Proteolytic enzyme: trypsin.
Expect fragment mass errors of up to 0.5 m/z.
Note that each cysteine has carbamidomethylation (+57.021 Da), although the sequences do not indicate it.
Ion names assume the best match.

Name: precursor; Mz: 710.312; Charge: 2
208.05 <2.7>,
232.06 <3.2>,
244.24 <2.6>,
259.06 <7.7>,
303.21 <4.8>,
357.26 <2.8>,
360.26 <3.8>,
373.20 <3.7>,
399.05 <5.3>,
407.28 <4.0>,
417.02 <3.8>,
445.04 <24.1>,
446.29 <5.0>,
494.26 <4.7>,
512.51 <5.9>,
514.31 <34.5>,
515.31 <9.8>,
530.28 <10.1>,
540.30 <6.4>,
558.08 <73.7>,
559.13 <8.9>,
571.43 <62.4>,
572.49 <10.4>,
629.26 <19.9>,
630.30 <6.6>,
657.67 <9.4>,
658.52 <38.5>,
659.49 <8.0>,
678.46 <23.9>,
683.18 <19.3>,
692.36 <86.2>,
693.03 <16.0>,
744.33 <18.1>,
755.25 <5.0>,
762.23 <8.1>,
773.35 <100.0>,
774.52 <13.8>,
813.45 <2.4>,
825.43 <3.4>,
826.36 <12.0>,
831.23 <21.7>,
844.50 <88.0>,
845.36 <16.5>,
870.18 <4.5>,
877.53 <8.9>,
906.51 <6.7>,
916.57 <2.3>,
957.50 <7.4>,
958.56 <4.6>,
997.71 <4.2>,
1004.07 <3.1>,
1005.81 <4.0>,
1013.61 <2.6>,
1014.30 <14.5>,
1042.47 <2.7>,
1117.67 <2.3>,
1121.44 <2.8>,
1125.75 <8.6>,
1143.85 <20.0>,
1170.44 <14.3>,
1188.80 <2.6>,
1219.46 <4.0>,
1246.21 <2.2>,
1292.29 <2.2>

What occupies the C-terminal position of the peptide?
Arginine, symbol R.

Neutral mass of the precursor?
1418.609 Da, where the mass equals 2 times (m/z − 1.00728).

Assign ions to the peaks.
232.06 [y2], 303.21 [y3], 360.26 [y4], 514.31 [y6], 571.43 [y7], 658.52 [y8], 773.35 [y9], 844.50 [y10], 957.50 [y11], 1143.85 [y13], 762.23 [b7], 906.51 [b9], 1117.67 [b12], 826.36 [y10-H2O], 997.71 [y12-NH3], 1125.75 [y13-H2O], 259.06 [b2-H2O], 445.04 [b4-H2O], 629.26 [b6-H2O], 744.33 [b7-H2O], 831.23 [b8-H2O], 1042.47 [b11-H2O], 1170.44 [b13-H2O], 515.31 [y6 iso1], 572.49 [y7 iso1], 630.30 [b6-H2O iso1], 659.49 [y8 iso1], 774.52 [y9 iso1], 845.36 [y10 iso1], 958.56 [y11 iso1]

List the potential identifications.
1) EM(+15.99)EGLADSGPGGAGR [high]

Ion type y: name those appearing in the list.
y2, y3, y4, y6, y7, y8, y9, y10, y11 and y13.

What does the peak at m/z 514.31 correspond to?
Ion y6 is the peak at m/z 514.31: the last 6 residues (PGGAGR), charge 1+.